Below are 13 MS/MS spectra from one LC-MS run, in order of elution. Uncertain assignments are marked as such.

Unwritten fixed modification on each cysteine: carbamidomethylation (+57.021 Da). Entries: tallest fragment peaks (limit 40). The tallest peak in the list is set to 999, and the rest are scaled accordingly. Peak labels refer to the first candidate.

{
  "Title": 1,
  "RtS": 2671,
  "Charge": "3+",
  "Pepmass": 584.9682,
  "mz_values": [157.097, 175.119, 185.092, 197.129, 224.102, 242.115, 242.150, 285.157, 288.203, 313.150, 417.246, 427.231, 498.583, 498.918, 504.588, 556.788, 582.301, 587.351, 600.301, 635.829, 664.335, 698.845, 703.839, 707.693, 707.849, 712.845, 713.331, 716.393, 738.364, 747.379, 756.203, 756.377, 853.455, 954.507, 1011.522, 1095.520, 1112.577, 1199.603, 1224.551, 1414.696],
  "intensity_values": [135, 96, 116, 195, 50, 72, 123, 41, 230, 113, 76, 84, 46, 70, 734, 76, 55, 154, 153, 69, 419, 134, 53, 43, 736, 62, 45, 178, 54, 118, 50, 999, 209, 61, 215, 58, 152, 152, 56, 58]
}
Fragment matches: [(157.097, "internal-PS-CO"), (175.119, "y1"), (185.092, "internal-PS"), (197.129, "internal-VP"), (224.102, "internal-PSG-H2O"), (242.115, "internal-PSG"), (242.150, "b3"), (288.203, "y2"), (313.150, "internal-PSGA"), (417.246, "y3"), (427.231, "y7++"), (504.588, "y15+++"), (556.788, "y10++"), (587.351, "y5"), (600.301, "y11++"), (635.829, "y12++"), (664.335, "y13++"), (698.845, "y14-H2O++"), (707.849, "y14++"), (716.393, "y6"), (747.379, "y15-H2O++"), (756.377, "y15++"), (853.455, "y7"), (954.507, "y8"), (1011.522, "y9"), (1112.577, "y10"), (1199.603, "y11"), (1414.696, "y14")]
Peptide call: AAVPSGASTGTHEAVELR
Reliability: confident
Precursor error: +1.5 ppm | From protein: Enolase (RvY_19000-1, A0A1D1WAD3) | Position in protein: 33-50 | Protein's organism: Ramazzottius varieornatus | Order not shown by the fragments: A1-V3, A14-V15

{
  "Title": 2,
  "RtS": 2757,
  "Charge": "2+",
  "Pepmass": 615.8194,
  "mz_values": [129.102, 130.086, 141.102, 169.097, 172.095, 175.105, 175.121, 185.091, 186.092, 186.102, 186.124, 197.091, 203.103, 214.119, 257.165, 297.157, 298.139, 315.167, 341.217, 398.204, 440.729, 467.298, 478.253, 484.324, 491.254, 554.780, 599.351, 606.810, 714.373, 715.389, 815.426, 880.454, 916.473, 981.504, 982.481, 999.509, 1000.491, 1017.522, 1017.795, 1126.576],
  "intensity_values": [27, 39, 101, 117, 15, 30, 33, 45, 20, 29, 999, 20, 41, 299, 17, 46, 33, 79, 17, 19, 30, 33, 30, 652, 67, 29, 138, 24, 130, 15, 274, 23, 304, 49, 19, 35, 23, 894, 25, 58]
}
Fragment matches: [(175.121, "y1"), (185.091, "internal-TT-H2O"), (186.124, "a2"), (197.091, "b2-NH3"), (203.103, "internal-TT"), (214.119, "b2"), (297.157, "b3-H2O"), (298.139, "b3-NH3"), (315.167, "b3"), (398.204, "b4-H2O"), (467.298, "y4-NH3"), (484.324, "y4"), (599.351, "y5"), (606.810, "prec-H2O++"), (714.373, "y6"), (815.426, "y7"), (916.473, "y8"), (999.509, "y9-H2O"), (1000.491, "y9-NH3"), (1017.522, "y9")]
Peptide call: NVTTTDDPVIR
Reliability: confident
Precursor error: -0.8 ppm | From protein: Eukaryotic translation initiation factor 3 subunit D (RvY_03176-1, A0A1D1UN05) | Position in protein: 232-242 | Protein's organism: Ramazzottius varieornatus | Order not shown by the fragments: N1-V2, P8-I10

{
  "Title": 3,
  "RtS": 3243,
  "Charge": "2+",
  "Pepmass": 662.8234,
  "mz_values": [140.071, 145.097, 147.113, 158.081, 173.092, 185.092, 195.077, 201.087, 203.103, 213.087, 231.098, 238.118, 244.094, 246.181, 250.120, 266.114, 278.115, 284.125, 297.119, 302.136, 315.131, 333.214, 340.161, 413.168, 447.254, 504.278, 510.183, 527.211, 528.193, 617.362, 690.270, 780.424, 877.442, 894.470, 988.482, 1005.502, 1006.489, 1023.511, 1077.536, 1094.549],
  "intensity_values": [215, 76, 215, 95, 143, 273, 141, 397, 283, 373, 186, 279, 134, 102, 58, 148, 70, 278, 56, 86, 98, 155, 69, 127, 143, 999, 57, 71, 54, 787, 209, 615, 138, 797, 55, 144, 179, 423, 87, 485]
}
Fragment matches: [(145.097, "internal-TA-CO"), (147.113, "y1"), (173.092, "internal-TA"), (201.087, "internal-AE"), (203.103, "a2"), (213.087, "b2-H2O"), (231.098, "b2"), (244.094, "internal-EN"), (246.181, "y2"), (250.120, "internal-NY-CO"), (278.115, "internal-NY"), (284.125, "b3-H2O"), (297.119, "internal-AEN-H2O"), (302.136, "b3"), (315.131, "internal-AEN"), (333.214, "y3"), (413.168, "b4-H2O"), (447.254, "y4"), (504.278, "y5"), (527.211, "b5-H2O"), (528.193, "b5-NH3"), (617.362, "y6"), (690.270, "b6-H2O"), (780.424, "y7"), (877.442, "y8-NH3"), (894.470, "y8"), (1005.502, "y9-H2O"), (1006.489, "y9-NH3"), (1023.511, "y9"), (1094.549, "y10")]
Peptide call: ETAENYLGNSVK
Reliability: confident
Precursor error: +1.2 ppm | From protein: HSP70-2 (RvY_04263-1, A0A1D1UUL7) | Position in protein: 167-178 | Protein's organism: Ramazzottius varieornatus | Order not shown by the fragments: E1-T2

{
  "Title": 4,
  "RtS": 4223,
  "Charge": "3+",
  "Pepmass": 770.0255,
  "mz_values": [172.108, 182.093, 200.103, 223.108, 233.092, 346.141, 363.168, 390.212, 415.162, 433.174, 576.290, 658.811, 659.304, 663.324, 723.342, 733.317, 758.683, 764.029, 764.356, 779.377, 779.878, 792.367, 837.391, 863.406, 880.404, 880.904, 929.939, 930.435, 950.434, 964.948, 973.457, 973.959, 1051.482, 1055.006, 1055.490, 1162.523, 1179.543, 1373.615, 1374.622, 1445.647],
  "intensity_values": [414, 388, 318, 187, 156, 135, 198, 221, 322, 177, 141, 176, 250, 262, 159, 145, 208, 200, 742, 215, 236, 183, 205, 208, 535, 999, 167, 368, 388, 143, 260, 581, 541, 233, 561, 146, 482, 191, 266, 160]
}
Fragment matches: [(172.108, "a2"), (182.093, "b2-H2O"), (200.103, "b2"), (346.141, "b3-NH3"), (363.168, "b3"), (390.212, "y4"), (433.174, "b4-NH3"), (576.290, "y5"), (658.811, "y12++"), (663.324, "y6"), (723.342, "b14++"), (733.317, "b7-H2O"), (764.029, "prec-H2O+++"), (764.356, "prec-NH3+++"), (779.377, "y15++"), (779.878, "y15++ isotope"), (792.367, "y7"), (863.406, "y8"), (880.404, "y17++"), (880.904, "y17++ isotope"), (929.939, "y18++"), (930.435, "y18++ isotope"), (950.434, "y9"), (964.948, "y19-NH3++"), (973.457, "y19++"), (973.959, "y19++ isotope"), (1051.482, "y10"), (1055.006, "y20++"), (1162.523, "y11-NH3"), (1179.543, "y11"), (1373.615, "y13"), (1374.622, "y13 isotope")]
Peptide call: QAYSVSDLAGHQTSAESWGTGR
Reliability: confident
Precursor error: +1.3 ppm | Order not shown by the fragments: Q1-A2, S6-D7, L8-A9, G19-R22

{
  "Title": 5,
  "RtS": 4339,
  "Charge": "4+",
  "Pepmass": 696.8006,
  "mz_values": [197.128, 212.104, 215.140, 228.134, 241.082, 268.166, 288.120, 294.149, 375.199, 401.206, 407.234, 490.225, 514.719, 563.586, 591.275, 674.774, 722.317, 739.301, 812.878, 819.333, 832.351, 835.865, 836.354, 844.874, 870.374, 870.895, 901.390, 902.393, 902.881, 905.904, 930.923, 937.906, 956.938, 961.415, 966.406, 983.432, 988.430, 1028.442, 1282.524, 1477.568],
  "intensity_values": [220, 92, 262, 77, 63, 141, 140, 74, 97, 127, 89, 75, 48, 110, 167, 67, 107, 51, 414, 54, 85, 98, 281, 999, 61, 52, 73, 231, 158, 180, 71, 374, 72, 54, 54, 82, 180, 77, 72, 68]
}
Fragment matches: [(228.134, "b4-H2O++"), (288.120, "internal-TDA"), (375.199, "y3"), (490.225, "y4"), (591.275, "y5"), (674.774, "b11++"), (722.317, "y6"), (739.301, "b12++"), (819.333, "y7-NH3"), (836.354, "y7"), (901.390, "b15++"), (961.415, "b8"), (966.406, "y8-NH3"), (983.432, "y8"), (1477.568, "b12")]
Peptide call: KKTDDDEEEEEEPNLFNMTDAER
Reliability: probable
Precursor error: +0.6 ppm | From protein: Uncharacterized protein (RvY_11007, A0A1D1VMH6) | Position in protein: 18-40 | Protein's organism: Ramazzottius varieornatus | Order not shown by the fragments: K1-E8, P13-L15, A21-R23

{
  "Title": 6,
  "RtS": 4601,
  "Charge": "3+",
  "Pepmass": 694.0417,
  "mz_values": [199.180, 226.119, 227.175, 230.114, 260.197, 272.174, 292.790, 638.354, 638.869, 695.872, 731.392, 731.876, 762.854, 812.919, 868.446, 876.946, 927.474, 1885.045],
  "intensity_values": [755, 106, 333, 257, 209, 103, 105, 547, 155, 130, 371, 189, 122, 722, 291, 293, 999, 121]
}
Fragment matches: [(199.180, "a2"), (227.175, "b2"), (230.114, "internal-TQ"), (260.197, "y2"), (638.354, "y11++"), (695.872, "y12++"), (731.392, "y13++"), (812.919, "y14++"), (868.446, "y15-NH3++"), (876.946, "y15++"), (927.474, "y16++")]
Peptide call: LLTQYADTRPGLEQYAIK
Reliability: probable
Precursor error: +1.5 ppm | Order not shown by the fragments: T8-A16, I17-K18

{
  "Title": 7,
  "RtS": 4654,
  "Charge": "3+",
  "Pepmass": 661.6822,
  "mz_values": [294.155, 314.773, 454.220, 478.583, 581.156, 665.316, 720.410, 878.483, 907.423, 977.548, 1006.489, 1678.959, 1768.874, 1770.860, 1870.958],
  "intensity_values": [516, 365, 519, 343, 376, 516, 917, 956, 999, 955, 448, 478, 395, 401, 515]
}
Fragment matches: [(294.155, "b3"), (454.220, "b8++"), (665.316, "b6"), (720.410, "y6"), (878.483, "y8"), (907.423, "b8"), (977.548, "y9"), (1006.489, "b9")]
Peptide call: GHVIEENQVVGTPMFVVK
Reliability: probable
Precursor error: -2.4 ppm | Order not shown by the fragments: G1-V3, I4-E6, N7-Q8, G11-T12, P13-K18

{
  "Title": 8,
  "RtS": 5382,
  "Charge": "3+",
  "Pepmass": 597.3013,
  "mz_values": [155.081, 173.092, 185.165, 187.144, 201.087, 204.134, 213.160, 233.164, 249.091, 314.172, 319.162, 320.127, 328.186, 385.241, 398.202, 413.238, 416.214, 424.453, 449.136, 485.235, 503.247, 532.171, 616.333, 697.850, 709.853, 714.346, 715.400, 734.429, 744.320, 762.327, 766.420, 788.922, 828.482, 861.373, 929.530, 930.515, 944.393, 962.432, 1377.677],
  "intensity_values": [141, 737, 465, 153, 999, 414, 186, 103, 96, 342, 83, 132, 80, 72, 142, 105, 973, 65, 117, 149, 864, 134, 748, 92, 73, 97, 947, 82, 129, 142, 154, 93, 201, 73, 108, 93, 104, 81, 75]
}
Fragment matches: [(173.092, "a2"), (185.165, "internal-LV-CO"), (201.087, "b2"), (204.134, "y2"), (213.160, "internal-LV"), (249.091, "internal-M(+15.99)T"), (314.172, "b3"), (319.162, "y3"), (320.127, "internal-AM(+15.99)T"), (328.186, "internal-LVD"), (398.202, "y4-H2O"), (413.238, "b4"), (416.214, "y4"), (449.136, "internal-DDAM(+15.99)"), (485.235, "y5-H2O"), (503.247, "y5"), (616.333, "y6"), (715.400, "y7"), (828.482, "y8"), (861.373, "b8"), (929.530, "y9"), (944.393, "b9-H2O"), (1377.677, "y13")]
Peptide call: AELVDDAM(+15.99)TIVLSPDGK
Reliability: confident
Precursor error: +0.3 ppm | From protein: Uncharacterized protein (RvY_17077-1, A0A1D1W0W6) | Position in protein: 364-380 | Protein's organism: Ramazzottius varieornatus | Order not shown by the fragments: A1-E2, D5-M8, G16-K17

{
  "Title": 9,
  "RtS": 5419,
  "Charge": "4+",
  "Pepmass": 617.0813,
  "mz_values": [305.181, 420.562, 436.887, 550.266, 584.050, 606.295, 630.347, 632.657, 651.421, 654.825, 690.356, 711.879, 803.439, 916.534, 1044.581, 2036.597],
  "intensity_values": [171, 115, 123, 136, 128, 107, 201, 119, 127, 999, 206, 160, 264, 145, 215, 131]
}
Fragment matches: [(305.181, "y3"), (436.887, "y12+++"), (606.295, "y11++"), (630.347, "y6"), (654.825, "y12++"), (690.356, "b7"), (803.439, "b8"), (916.534, "b9"), (1044.581, "b10")]
Peptide call: APDVHGIILQLPLDSHEPIDSAK
Reliability: probable
Precursor error: -0.0 ppm | From protein: C-1-tetrahydrofolate synthase, cytoplasmic (RvY_06441-1, A0A1D1V4V9) | Position in protein: 98-120 | Protein's organism: Ramazzottius varieornatus | Order not shown by the fragments: A1-I7, L13-E17, P18-D20, S21-K23

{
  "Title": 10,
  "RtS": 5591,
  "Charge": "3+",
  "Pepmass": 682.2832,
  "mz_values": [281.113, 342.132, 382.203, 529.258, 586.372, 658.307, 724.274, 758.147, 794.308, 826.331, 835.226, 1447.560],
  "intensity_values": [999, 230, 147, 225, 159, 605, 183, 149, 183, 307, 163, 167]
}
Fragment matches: [(281.113, "y2"), (342.132, "internal-PED"), (382.203, "b4-H2O"), (529.258, "b5"), (658.307, "b6"), (724.274, "b13++"), (826.331, "b15++"), (1447.560, "b13")]
Peptide call: AAKEEEPEDEDM(+15.99)GFGLFD
Reliability: probable
Precursor error: +1.1 ppm | From protein: Large ribosomal subunit protein P1 (RvY_15866-1, A0A1D1VXI9) | Position in protein: 97-114 | Protein's organism: Ramazzottius varieornatus | Order not shown by the fragments: A1-E5, P7-G13, F14-G15, F17-D18

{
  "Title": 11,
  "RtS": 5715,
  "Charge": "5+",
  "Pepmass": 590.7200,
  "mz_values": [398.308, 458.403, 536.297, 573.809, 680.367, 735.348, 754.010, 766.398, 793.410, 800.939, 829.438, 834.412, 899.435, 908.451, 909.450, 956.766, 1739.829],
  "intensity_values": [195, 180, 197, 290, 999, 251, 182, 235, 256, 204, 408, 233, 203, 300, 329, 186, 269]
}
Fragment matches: [(573.809, "y11++"), (680.367, "y14++"), (735.348, "y6"), (766.398, "b11-H2O"), (800.939, "y17++"), (829.438, "y18++"), (834.412, "y7")]
Peptide call: TGAAVGAAAGGLAAGPVGAAVGGVAGALVGHEHQK
Reliability: possible

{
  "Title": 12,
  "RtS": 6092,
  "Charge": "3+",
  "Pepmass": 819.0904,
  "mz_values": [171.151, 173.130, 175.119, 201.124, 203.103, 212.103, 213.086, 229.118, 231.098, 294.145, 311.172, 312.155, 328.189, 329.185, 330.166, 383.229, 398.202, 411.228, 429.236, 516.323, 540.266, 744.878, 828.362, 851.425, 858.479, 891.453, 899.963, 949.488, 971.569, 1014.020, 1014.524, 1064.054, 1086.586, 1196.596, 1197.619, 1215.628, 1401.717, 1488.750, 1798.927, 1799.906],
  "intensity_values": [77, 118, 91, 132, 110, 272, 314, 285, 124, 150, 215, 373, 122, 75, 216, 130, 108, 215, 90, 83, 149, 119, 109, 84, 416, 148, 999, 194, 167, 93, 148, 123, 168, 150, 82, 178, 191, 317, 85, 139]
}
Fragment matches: [(173.130, "internal-TV-CO"), (175.119, "y1"), (201.124, "internal-TV"), (203.103, "a2"), (212.103, "internal-PN"), (213.086, "b2-H2O"), (229.118, "internal-VE"), (231.098, "b2"), (311.172, "internal-VPN"), (312.155, "b3-H2O"), (328.189, "internal-VVE"), (330.166, "b3"), (398.202, "internal-PNVS"), (411.228, "b4-H2O"), (429.236, "b4"), (516.323, "y4"), (540.266, "b5-H2O"), (744.878, "y13++"), (851.425, "y15++"), (858.479, "y8"), (891.453, "y16-NH3++"), (899.963, "y16++"), (949.488, "y17++"), (971.569, "y9"), (1014.020, "y18++"), (1014.524, "y18++ isotope"), (1086.586, "y10"), (1197.619, "y11-H2O"), (1215.628, "y11"), (1401.717, "y12"), (1488.750, "y13"), (1798.927, "y16")]
Peptide call: ETVVEVPNVSWEDIGGLDNVKR
Reliability: confident
Precursor error: +4.2 ppm | From protein: vesicle-fusing ATPase (RvY_00236, A0A1D1UD02) | Position in protein: 476-497 | Protein's organism: Ramazzottius varieornatus | Order not shown by the fragments: E1-T2, N8-V9, G15-D18, N19-K21

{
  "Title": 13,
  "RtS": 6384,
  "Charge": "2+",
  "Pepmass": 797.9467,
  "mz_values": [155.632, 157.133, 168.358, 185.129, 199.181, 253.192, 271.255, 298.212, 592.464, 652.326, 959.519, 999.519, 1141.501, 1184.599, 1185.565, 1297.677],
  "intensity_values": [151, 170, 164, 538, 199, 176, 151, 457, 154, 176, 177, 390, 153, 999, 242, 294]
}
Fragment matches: [(157.133, "a2"), (185.129, "b2"), (298.212, "b3"), (652.326, "y6"), (999.519, "y9"), (1184.599, "y11"), (1297.677, "y12")]
Peptide call: IAIIGQSLFGADVYK
Reliability: probable
Precursor error: +1.4 ppm | From protein: 10-formyltetrahydrofolate dehydrogenase (RvY_05615-1, A0A1D1UW71) | Position in protein: 3-17 | Protein's organism: Ramazzottius varieornatus | Order not shown by the fragments: I1-A2, G5-Q6, S7-F9, G10-K15

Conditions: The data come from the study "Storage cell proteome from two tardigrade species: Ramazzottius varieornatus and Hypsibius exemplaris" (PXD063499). The study covers Ramazzottius varieornatus and Hypsibius exemplaris. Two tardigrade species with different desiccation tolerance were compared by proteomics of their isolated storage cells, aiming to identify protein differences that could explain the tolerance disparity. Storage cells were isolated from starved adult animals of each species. Storage cells from 100 starved adults per replicate isolated in HBSS, filtered (35 µm), processed with iST kit (lysis, trypsin digestion); nanoLC C18 120 min gradient, Orbitrap Exploris 480 with FAIMS (CV -45/-60), DDA HCD. Conditions of this sample: material: storage cells; treatment: starved 48 h. Protein cleavage by trypsin. Fragmentation: HCD; instrument: Orbitrap Exploris 480.